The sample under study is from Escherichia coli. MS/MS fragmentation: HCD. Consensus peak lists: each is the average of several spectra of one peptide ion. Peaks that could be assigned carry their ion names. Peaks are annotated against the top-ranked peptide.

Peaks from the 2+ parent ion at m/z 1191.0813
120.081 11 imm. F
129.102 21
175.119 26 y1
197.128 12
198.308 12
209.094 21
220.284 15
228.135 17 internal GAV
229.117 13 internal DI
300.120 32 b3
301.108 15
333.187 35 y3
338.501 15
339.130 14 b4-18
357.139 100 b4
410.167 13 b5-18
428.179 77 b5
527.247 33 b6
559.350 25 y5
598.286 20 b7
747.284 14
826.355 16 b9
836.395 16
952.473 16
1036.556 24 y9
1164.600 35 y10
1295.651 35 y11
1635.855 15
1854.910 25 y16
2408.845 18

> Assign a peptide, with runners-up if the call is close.
(+27.99)-VDGGAVANNFLMQFQSDILGTR (prob. 0.99)

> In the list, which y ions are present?
y1, y3, y5, y9, y10, y11 and y16.

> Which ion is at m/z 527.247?
The signal at m/z 527.247 is annotated b6: the first 6 residues (VDGGAV), charge 1+.